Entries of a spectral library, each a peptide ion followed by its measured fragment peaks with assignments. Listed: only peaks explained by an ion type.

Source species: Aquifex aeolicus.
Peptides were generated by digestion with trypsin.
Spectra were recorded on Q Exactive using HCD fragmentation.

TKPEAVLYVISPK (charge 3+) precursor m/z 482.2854
183.114(17) "int(IS-H2O)"
199.108(15) "int(PE-CO)"
201.123(30) "int(IS)"
227.103(20) "int(PE)"
235.144(20) "int(YV-CO)"
244.165(89) "y2"
263.139(16) "int(YV)"
298.140(33) "int(PEA)"
331.197(56) "y3"
397.207(35) "int(PEAV)"
444.282(59) "y4"
527.283(28) "b5"
543.350(67) "y5"
626.350(51) "b6"
706.413(100) "y6"
739.436(31) "b7"
819.499(27) "y7"
Estimated probability: 99%

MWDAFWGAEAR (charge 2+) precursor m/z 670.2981
159.091(20) "imm(W)"
175.119(9) "y1"
187.071(5) "int(DA)"
246.156(17) "y2"
290.132(61) "a2"
302.113(13) "int(WD)"
318.127(20) "b2"
334.139(11) "int(DAF)"
373.150(10) "int(WDA)"
375.198(4) "y3"
433.154(33) "b3"
446.235(4) "y4"
486.230(2) "y5-NH3"
503.257(45) "y5"
504.191(9) "b4"
623.264(3) "a5"
651.261(3) "b5"
672.310(3) "y6-NH3"
689.336(65) "y6"
836.404(49) "y7"
907.441(44) "y8"
1022.468(100) "y9"
1208.548(15) "y10"
Estimated probability: 99%

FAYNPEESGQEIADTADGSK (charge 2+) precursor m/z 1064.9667
219.113(34) "b2"
227.103(15) "int(PE)"
278.113(29) "int(YN)"
291.166(17) "y3"
356.145(14) "int(PEE)"
382.176(29) "b3"
496.219(28) "b4"
578.285(29) "y6"
693.306(23) "y7"
764.344(33) "y8"
817.367(80) "y16^2"
877.422(29) "y9"
1056.467(25) "precursor-NH3^2"
1191.548(26) "y12"
1278.575(56) "y13"
1407.613(28) "y14"
1633.714(100) "y16"
Estimated probability: 99%